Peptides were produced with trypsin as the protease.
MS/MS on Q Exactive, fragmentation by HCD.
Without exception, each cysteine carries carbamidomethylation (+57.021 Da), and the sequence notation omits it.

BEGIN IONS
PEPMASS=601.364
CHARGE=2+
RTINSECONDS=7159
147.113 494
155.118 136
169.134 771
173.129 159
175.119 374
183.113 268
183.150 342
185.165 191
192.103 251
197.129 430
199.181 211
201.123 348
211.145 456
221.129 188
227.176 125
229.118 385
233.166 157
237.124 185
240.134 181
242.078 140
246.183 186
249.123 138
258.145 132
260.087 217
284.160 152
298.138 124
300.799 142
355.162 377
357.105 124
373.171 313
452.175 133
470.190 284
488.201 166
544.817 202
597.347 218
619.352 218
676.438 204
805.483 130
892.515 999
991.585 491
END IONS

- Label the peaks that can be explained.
  147.11 y1 | 246.18 y2 | 676.44 y6 | 805.48 y7 | 892.52 y8 | 991.59 y9 | 544.82 y10^2 | 211.15 b2 | 183.15 a2 | 284.16 int(PVS) | 373.17 int(VSEG)

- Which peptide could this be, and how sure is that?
  LPVSEGIFLVK
P(correct): 0.99

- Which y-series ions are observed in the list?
  y1, y2, y6, y7, y8, y9 and y10.